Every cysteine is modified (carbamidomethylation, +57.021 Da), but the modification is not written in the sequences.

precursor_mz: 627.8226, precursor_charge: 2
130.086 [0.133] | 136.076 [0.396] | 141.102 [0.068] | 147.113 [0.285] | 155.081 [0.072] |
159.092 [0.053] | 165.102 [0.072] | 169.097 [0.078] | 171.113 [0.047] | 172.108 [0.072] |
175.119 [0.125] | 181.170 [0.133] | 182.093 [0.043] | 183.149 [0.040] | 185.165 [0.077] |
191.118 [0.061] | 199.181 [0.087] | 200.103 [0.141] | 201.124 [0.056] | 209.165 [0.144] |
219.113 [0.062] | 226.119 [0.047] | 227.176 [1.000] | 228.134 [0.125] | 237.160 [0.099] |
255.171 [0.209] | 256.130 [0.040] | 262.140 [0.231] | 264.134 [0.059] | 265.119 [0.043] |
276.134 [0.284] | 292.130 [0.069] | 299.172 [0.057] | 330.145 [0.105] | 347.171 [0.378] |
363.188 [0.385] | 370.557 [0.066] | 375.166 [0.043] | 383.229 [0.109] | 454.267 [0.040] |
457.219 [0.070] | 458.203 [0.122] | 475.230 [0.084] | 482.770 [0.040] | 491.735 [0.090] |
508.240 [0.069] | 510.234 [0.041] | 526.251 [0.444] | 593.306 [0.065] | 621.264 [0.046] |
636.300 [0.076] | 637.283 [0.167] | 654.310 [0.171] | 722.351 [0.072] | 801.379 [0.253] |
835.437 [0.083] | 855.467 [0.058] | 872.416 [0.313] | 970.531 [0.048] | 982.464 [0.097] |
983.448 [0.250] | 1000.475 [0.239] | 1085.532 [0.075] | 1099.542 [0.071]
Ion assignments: 147.113 (y1 +K); 262.140 (y2 +D); 363.188 (y3 +T); 526.251 (y4 +Y); 654.310 (y5 +Q); 801.379 (y6 +F); 872.416 (y7 +A); 1000.475 (y8 +Q); 1099.542 (y9 +V); 255.171 (b2 +[Acetyl]-LV); 383.229 (b3 +Q); 454.267 (b4 +A); 130.086 (y1-NH3); 508.240 (y4-H2O); 636.300 (y5-H2O); 637.283 (y5-NH3); 982.464 (y8-H2O); 983.448 (y8-NH3); 491.735 (y8-H2O++); 237.160 (b2-H2O); 227.176 (a2); 172.108 (int(QA-CO)); 191.118 (int(AF-CO)); 200.103 (int(QA)); 219.113 (int(AF)); 228.134 (int(VQ)); 264.134 (int(QY-CO)); 265.119 (int(YT)); 276.134 (int(FQ)); 292.130 (int(QY)); 299.172 (int(VQA)); 347.171 (int(QAF)); 475.230 (int(QAFQ)); 510.234 (int(AFQY)); 136.076 (imm(Y))
Candidate sequences: {"[Acetyl]-LVQAFQYTDK": "secure, 99%"}
Modified residues: acetylation on the N-terminus
Error: +1.1 ppm
Backbone bonds with an ion: 9 of 9
Protein's organism: Homo sapiens
Residues whose order the peaks leave open: none

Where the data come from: Sample: Homo sapiens. The sample: clinical group: histologically normal; time: fetal; material: ovary; extract: SDS-PAGE gel protein fractionation; method: gel fractionation, LTQ Orbitrap Velos; fraction: 20. Proteins were cut into peptides with trypsin. The fragmentation method was HCD.